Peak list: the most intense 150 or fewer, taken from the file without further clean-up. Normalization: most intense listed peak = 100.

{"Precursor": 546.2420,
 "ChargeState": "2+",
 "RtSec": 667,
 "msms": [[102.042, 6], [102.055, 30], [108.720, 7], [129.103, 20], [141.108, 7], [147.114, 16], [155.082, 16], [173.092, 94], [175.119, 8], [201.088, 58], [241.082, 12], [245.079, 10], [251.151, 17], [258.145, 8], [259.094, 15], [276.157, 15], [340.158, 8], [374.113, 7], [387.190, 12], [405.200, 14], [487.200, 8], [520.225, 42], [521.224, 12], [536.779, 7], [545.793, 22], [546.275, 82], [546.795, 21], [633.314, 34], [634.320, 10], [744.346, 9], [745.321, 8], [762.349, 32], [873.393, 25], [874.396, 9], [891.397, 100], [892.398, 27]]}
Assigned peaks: E immonium 102.055, y1-H2O+ 129.103, y1+ 147.114, a2+ 173.092, b2+ 201.088, int. EE-H2O 241.082, int. DE 245.079, y2-H2O+ 258.145, int. EE 259.094, y2+ 276.157, y3-H2O+ 387.190, y3+ 405.200, y4+ 520.225, y4+ M+1 521.224, y5+ 633.314, y5+ M+1 634.320, y6-H2O+ 744.346, y6-NH3+ 745.321, y6+ 762.349, y7-H2O+ 873.393, y7-H2O+ M+1 874.396, y7+ 891.397, y7+ M+1 892.398
Suggested sequence: AEEEIDEEK
Estimated probability: 0.99
PTMs: none | Chemical formula: C44H70N10O22 | Calculated monoisotopic mass: 1090.4666 Da | Precursor mass error: +2.6 ppm | Bond coverage: 7 of 8 | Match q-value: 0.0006 | Observed mass: 1090.469 Da | Stretches of unproven order: A1-E2

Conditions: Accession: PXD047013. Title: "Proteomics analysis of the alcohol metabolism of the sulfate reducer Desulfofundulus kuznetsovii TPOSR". The sample was prepared from Desulfofundulus sp. TPOSR. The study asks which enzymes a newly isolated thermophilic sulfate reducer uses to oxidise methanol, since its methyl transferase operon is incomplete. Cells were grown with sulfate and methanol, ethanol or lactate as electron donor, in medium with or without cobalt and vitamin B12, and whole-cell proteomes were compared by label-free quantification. The sample: strain: TPOSR (DSM 110707); genome: GCF_011393055.1; material: cells; treatment: lactate (20 mM) as electron donor; time: mid-exponential phase. The protease here was trypsin. Peptides were fragmented with HCD and the spectra were recorded on Orbitrap Exploris 480.